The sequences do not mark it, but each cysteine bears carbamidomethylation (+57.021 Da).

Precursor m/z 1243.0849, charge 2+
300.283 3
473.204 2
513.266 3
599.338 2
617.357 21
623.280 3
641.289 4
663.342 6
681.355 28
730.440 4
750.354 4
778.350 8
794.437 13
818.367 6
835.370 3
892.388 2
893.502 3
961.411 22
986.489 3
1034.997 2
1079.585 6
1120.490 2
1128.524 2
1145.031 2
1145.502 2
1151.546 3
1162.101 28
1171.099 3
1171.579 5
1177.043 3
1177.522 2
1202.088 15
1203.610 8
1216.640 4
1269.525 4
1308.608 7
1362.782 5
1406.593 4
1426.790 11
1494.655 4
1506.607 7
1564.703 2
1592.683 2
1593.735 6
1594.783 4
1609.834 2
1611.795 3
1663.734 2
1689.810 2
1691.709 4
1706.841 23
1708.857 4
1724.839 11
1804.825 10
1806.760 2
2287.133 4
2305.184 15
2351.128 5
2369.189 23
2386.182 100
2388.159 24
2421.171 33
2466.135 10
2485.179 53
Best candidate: LSSESHHGGS[+79.9663]PIHWVLPAGM[+15.9949]SAK[+4.0251] (confident)
Elemental formula: C105H158[2H]4N31O35PS | Bonds covered: 12 of 22 | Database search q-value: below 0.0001 | Protein match: YTH domain-containing protein 1 (YTHDC1, Q96MU7) | Residues: 415-437 | Neutral mass: 2484.155 Da | Order taken from the database: L1-E4, S5-H6, P11-I12, P17-A18, G19-K23
Ion assignments: 513.27 [y5] | 617.36 [y7-CH4SO] | 623.28 [b6-H2O] | 641.29 [b6] | 663.34 [y7-H2O] | 681.36 [y7] | 730.44 [y8-CH4SO] | 750.35 [a7] | 778.35 [b7] | 794.44 [y8] | 835.37 [b8] | 892.39 [b9] | 893.50 [y9] | 961.41 [b10-H3PO4] | 1035.00 [y19^2+] | 1079.59 [y10] | 1177.52 [y22-H2O^2+] | 1216.64 [y11] | 1269.53 [b12] | 1308.61 [b13-H3PO4] | 1362.78 [y13-CH4SO] | 1406.59 [b13] | 1426.79 [y13] | 1592.68 [b14] | 1593.74 [b15-H3PO4] | 1609.83 [y16-H3PO4] | 1663.73 [a15] | 1689.81 [y16-H2O] | 1691.71 [b15] | 1706.84 [b16-H3PO4] | 1804.83 [b16] | 2485.18 [parent]

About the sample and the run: Organism(s): Homo sapiens. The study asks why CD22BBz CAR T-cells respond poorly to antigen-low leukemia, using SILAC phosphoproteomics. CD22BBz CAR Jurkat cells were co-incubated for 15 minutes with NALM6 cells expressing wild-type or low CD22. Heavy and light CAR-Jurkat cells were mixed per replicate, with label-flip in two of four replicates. The protease here was trypsin. The mass spectrometer used for acquisition was Q Exactive HF-X. These are deconvoluted peaks, so an ion of higher charge, the precursor included, can appear at its 1+ m/z.